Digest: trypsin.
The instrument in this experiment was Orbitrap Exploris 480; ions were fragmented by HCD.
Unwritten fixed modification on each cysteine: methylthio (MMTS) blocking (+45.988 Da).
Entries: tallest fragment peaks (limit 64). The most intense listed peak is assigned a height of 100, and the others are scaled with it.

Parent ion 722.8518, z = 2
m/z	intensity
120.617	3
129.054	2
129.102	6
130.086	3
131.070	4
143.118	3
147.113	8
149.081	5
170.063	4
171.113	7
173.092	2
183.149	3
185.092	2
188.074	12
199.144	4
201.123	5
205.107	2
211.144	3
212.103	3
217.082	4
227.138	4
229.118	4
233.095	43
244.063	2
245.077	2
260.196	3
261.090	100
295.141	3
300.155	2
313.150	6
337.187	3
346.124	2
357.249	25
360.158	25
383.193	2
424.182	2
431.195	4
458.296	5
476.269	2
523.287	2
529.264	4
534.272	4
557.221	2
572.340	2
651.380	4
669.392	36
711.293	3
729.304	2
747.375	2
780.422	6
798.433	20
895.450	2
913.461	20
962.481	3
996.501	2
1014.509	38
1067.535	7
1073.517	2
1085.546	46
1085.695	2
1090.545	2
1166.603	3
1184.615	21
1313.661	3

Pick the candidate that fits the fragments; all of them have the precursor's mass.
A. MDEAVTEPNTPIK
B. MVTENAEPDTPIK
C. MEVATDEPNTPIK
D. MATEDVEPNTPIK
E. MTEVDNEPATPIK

The peptide is MEVATDEPNTPIK (C). Matching the b and y ions to the spectrum gives 8 for A, 5 for B, 15 for C, 8 for D and 6 for E.

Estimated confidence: 99%
Matched peaks:
129.102: y1-H2O
130.086: y1-NH3
143.118: int VA-CO
147.113: y1
171.113: int VA
173.092: int AT
183.149: int PI-CO
201.123: int EV-CO
211.144: int PI
212.103: int PN
217.082: int TD
229.118: int EV
233.095: a2
245.077: int DE
260.196: y2
261.090: b2
295.141: int PNT-H2O
300.155: int EVA
313.150: int PNT
346.124: int TDE
357.249: y3
360.158: b3
431.195: b4
458.296: y4
523.287: int PNTPI
534.272: y10-H2O++
572.340: y5
651.380: y6-H2O
669.392: y6
780.422: y7-H2O
798.433: y7
895.450: y8-H2O
913.461: y8
996.501: y9-H2O
1014.509: y9
1067.535: y10-H2O
1085.546: y10
1166.603: y11-H2O
1184.615: y11
1313.661: y12